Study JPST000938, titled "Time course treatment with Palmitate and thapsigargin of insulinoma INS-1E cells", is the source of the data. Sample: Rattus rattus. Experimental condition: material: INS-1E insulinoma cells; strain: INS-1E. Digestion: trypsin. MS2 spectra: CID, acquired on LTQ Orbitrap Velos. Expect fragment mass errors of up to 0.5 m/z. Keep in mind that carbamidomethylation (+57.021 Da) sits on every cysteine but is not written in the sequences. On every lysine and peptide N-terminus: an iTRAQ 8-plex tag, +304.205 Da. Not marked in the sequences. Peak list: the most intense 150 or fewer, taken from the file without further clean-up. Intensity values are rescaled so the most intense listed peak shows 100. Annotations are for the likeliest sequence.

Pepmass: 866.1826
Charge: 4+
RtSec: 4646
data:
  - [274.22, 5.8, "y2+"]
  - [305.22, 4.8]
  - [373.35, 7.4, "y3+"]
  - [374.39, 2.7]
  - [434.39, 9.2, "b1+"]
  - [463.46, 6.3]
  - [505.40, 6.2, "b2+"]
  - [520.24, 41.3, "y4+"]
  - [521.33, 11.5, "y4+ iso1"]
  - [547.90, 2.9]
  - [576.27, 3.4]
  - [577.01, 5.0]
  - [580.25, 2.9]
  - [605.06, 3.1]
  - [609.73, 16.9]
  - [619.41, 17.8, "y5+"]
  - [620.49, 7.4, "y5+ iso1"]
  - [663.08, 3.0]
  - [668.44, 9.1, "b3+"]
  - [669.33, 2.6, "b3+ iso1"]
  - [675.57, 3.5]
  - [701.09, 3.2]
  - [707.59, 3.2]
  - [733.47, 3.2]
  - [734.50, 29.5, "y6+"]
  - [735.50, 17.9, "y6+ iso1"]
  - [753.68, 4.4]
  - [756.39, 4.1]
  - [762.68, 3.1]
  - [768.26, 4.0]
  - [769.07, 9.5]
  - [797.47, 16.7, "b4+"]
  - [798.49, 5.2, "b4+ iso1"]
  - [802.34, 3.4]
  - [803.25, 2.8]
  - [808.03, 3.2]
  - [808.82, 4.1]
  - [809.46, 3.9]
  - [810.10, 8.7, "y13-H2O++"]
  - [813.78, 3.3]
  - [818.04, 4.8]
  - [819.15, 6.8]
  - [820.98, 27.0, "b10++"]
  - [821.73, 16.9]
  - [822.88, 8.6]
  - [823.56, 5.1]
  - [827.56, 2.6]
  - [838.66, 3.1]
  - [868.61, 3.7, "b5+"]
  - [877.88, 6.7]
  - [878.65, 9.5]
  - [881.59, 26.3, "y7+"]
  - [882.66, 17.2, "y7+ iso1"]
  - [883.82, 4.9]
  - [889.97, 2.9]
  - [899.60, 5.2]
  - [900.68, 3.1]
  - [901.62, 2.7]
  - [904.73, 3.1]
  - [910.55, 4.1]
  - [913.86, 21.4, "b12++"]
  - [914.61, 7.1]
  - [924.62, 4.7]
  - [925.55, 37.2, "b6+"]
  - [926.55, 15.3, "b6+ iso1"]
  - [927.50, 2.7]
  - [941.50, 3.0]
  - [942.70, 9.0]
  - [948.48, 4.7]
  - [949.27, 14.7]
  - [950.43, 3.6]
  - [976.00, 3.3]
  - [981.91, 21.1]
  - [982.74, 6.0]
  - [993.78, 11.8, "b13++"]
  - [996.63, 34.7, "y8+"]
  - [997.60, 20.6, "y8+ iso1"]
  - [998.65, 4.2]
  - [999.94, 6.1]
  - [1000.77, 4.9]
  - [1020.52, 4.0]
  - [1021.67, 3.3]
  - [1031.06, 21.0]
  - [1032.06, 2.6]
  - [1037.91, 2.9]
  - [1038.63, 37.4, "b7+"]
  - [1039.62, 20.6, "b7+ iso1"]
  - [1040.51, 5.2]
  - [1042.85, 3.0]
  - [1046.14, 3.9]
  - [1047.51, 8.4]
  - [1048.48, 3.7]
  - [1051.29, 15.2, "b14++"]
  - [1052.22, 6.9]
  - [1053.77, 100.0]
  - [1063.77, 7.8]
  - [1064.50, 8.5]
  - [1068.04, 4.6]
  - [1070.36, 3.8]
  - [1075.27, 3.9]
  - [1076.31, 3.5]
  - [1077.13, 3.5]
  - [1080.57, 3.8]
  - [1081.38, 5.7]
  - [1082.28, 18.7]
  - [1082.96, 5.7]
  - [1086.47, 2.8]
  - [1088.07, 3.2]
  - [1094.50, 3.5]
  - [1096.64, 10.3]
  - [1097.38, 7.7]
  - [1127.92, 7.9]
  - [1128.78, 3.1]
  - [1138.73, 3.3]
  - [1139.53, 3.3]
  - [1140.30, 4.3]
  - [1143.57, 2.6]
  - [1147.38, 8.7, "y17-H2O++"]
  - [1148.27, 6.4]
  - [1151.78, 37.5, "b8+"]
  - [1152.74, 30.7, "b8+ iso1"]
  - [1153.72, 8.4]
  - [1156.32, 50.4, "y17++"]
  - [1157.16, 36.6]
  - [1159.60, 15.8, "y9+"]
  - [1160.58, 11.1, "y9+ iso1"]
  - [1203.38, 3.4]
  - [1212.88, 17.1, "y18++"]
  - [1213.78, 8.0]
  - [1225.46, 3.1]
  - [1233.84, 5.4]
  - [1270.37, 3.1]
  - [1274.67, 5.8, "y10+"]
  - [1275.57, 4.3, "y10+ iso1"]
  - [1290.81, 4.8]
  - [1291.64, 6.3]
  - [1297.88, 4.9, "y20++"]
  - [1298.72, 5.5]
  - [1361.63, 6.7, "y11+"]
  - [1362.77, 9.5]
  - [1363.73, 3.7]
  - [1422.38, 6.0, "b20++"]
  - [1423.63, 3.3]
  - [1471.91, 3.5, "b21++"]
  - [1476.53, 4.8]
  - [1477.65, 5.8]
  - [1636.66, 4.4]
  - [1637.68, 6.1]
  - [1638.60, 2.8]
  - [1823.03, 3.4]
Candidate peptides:
1) EAYEAGLIGKNACDSDYDFDVFVVR - 99%
Monoisotopic mass: 3460.7070 Da
Error: -1.7 ppm
Share of listed intensity explained: 49%
Cleavages seen: 21 of 24
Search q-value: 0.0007
Protein: NADH dehydrogenase [ubiquinone] flavoprotein 1, mitochondrial (Ndufv1, A0A8I6ALF5)
Protein positions: 175-199